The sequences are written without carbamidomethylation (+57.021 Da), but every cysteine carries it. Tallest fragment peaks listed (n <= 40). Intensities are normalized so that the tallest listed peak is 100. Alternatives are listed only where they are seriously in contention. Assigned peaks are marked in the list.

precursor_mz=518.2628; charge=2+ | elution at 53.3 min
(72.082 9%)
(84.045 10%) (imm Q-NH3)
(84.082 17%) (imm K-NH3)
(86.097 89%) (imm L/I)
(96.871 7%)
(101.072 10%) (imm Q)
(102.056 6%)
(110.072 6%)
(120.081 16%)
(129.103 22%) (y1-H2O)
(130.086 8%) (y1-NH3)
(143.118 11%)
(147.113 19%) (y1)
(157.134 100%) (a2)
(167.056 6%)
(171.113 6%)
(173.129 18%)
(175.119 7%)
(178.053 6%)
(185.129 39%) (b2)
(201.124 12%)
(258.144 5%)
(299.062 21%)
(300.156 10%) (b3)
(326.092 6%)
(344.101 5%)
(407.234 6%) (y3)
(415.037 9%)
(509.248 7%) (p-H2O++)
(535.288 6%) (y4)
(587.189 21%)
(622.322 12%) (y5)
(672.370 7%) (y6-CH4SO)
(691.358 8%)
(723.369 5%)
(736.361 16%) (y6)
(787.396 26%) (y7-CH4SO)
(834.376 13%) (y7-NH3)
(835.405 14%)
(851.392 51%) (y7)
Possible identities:
1. ALDNSQM(+15.99)IK [firm, 99%]
Modified residues: oxidation on M7 | Elemental formula: C42H74N12O16S | Matched intensity: 69% | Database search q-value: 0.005 | Source protein: RNA polymerase-associated protein RTF1 (RTF1, P53064) | Location: 344-352 | Species: Saccharomyces cerevisiae | Measured neutral mass: 1034.511 Da

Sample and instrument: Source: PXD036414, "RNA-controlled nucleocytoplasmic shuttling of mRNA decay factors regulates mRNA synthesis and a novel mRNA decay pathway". Sample origin: Saccharomyces cerevisiae. Conditions of this sample: treatment: anti-FLAG pull-down (bait Xrn1-FLAG); extract: SDS-PAGE in-gel tryptic digest. The proteins underwent trypsin digestion. Acquisition: HCD on Q Exactive.